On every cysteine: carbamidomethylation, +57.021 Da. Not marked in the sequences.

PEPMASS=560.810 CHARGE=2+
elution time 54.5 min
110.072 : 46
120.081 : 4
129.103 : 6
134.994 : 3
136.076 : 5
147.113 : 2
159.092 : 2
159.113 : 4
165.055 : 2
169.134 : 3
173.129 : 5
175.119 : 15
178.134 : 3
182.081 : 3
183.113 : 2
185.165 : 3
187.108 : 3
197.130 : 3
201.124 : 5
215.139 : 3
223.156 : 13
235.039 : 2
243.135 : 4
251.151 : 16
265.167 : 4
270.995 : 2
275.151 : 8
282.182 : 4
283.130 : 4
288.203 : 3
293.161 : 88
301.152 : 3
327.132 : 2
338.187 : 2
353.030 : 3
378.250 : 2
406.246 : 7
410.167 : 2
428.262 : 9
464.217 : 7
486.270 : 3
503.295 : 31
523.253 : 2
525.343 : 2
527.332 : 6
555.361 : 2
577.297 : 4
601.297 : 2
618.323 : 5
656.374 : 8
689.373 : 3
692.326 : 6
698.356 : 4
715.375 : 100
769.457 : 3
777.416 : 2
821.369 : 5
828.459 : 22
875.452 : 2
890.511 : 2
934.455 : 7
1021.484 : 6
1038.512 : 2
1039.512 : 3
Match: [+42.0106]-LHLPDNTLR
Posterior probability: 99%
Formula: C49H81N15O15 | Calculated mass: 1119.6037 Da | Explained intensity: 69% | Source protein: Interleukin-27 receptor subunit alpha (IL27RA, Q6UWB1) | Protein's organism: Homo sapiens | Neutral mass: 1119.605 Da | Stretches of unproven order: L1-H2, N6-T7
Interpreted peaks:
110.072 : 46 immonium H
120.081 : 4 ?
129.103 : 6 ?
134.994 : 3 ?
136.076 : 5 ?
147.113 : 2 ?
159.092 : 2 ?
159.113 : 4 ?
165.055 : 2 ?
169.134 : 3 ?
173.129 : 5 ?
175.119 : 15 y1
178.134 : 3 ?
182.081 : 3 ?
183.113 : 2 ?
185.165 : 3 ?
187.108 : 3 ?
197.130 : 3 int TL-H2O
201.124 : 5 ?
215.139 : 3 int TL
223.156 : 13 int HL-CO
235.039 : 2 ?
243.135 : 4 ?
251.151 : 16 int HL
265.167 : 4 a2
270.995 : 2 ?
275.151 : 8 b2-H2O
282.182 : 4 ?
283.130 : 4 ?
288.203 : 3 y2
293.161 : 88 b2
301.152 : 3 y5-NH3++
327.132 : 2 int PDN
338.187 : 2 ?
353.030 : 3 ?
378.250 : 2 a3
406.246 : 7 b3
410.167 : 2 ?
428.262 : 9 ?
464.217 : 7 ?
486.270 : 3 y4-NH3
503.295 : 31 b4
523.253 : 2 ?
525.343 : 2 ?
527.332 : 6 ?
555.361 : 2 ?
577.297 : 4 ?
601.297 : 2 y5-NH3
618.323 : 5 b5
656.374 : 8 ?
689.373 : 3 ?
692.326 : 6 ?
698.356 : 4 ?
715.375 : 100 y6
769.457 : 3 ?
777.416 : 2 ?
821.369 : 5 ?
828.459 : 22 y7
875.452 : 2 ?
890.511 : 2 ?
934.455 : 7 ?
1021.484 : 6 ?
1038.512 : 2 ?
1039.512 : 3 ?

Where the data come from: Origin (species): Homo sapiens. Proteins were proteolysed with trypsin. Which fragmentation method? HCD.